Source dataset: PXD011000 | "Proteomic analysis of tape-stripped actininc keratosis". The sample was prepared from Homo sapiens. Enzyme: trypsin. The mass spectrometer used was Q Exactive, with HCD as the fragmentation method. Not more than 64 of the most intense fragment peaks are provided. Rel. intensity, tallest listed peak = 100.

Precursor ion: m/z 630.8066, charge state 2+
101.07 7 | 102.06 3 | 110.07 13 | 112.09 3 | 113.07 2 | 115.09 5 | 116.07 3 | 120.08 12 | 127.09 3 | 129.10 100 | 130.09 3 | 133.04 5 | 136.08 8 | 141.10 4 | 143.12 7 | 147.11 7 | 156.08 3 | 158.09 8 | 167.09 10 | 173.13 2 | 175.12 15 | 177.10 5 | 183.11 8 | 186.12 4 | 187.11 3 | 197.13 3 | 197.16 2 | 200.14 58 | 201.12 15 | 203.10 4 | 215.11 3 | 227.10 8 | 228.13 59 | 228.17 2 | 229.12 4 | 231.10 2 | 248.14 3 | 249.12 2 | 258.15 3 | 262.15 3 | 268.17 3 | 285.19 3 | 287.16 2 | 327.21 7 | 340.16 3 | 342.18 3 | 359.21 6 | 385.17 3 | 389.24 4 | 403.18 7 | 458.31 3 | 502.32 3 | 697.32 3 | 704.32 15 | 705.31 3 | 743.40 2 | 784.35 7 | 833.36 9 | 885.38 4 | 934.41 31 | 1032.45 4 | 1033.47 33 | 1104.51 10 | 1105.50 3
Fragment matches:
175.12: y(1) +R
262.15: y(2) +S
359.21: y(3) +P
704.32: y(6) +GC[Carbamidomethyl]Q
833.36: y(7) +E
934.41: y(8) +T
1033.47: y(9) +V
1104.51: y(10) +A
228.13: b(2) +[Carbamidomethyl]-VA
327.21: b(3) +V
158.09: y(1)-NH3
342.18: y(3)-NH3
885.38: b(8)-NH3
129.10: a(1)
200.14: a(2)
173.13: VT-CO internal
183.11: VT-H2O internal
201.12: VT internal
203.10: TE-CO internal
231.10: TE internal
101.07: imm. Q
102.06: imm. E
112.09: imm. R-NH3
133.04: imm. C(cam)
What it could be:
* [Carbamidomethyl]-VAVTEGC[Carbamidomethyl]QPSR: 85%
Theoretical neutral mass: 1259.5928 Da | Precursor mass error: +4.6 ppm | Intensity explained: 70% | Bonds covered: 8 of 10 | Protein match: Filamin-B (FLNB, O75369) | Species: Homo sapiens